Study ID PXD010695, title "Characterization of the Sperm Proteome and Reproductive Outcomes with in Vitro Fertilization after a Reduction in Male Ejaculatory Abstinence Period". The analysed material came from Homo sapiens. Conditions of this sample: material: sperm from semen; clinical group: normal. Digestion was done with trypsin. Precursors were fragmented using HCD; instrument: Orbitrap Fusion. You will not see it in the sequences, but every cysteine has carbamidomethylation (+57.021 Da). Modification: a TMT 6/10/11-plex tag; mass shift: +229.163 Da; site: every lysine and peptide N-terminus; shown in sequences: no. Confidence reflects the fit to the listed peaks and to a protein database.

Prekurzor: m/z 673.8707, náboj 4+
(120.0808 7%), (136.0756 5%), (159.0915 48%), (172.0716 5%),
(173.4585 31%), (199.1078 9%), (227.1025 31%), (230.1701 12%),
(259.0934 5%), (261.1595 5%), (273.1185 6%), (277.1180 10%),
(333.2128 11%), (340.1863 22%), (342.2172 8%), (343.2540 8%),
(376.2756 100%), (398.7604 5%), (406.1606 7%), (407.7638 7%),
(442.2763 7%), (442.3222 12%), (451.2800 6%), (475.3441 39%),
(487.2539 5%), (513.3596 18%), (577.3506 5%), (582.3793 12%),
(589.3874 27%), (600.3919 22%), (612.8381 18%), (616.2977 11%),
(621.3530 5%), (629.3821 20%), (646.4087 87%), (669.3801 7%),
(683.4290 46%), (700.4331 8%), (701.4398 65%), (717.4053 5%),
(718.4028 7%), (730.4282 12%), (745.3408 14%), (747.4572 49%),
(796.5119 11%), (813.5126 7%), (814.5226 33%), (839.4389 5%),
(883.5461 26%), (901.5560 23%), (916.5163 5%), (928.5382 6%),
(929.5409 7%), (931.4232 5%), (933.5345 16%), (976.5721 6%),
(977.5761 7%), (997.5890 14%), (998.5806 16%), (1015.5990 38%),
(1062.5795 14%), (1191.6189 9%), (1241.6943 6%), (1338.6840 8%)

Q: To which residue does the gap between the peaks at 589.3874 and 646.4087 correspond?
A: They sit 57.0213 apart, and that matches glycine (G) (residue mass 57.0215).

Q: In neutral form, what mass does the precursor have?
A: 2691.454 Da, which is the difference m/z − 1.00728 multiplied by 4.

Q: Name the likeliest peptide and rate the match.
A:
#1 IVASTLSNPELFEEWTGNVK (99%)

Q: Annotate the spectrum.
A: y1+ (376.2756), y2+ (475.3441), y3+ (589.3874), y4+ (646.4087), y5+ (747.4572), y6+ (933.5345), y7+ (1062.5795), y8+ (1191.6189), y9+ (1338.6840), y12++ (839.4389), b1+ (343.2540), b2+ (442.3222), b3+ (513.3596), b4+ (600.3919), b5+ (701.4398), b6+ (814.5226), b7+ (901.5560), b8+ (1015.5990), b10+ (1241.6943), y4-NH3+ (629.3821), y5-NH3+ (730.4282), y6-NH3+ (916.5163), b4-H2O+ (582.3793), b5-H2O+ (683.4290), b6-H2O+ (796.5119), b7-H2O+ (883.5461), b8-H2O+ (997.5890), b8-NH3+ (998.5806), GN internal (172.0716), PE-CO internal (199.1078), PE internal (227.1025), EE internal (259.0934), LF internal (261.1595), TGN internal (273.1185), FE internal (277.1180), PEL internal (340.1863), FEE internal (406.1606), PELF internal (487.2539), PELFE internal (616.2977), PELFEE internal (745.3408), Imm-F (120.0808), Imm-W (159.0915), intact tag (230.1701)

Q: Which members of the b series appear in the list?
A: b1, b2, b3, b4, b5, b6, b7, b8 and b10.

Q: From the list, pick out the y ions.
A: y1, y2, y3, y4, y5, y6, y7, y8, y9 and y12.

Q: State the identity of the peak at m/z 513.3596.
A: m/z 513.3596 is b3+: the first 3 residues (IVA), charge 1+.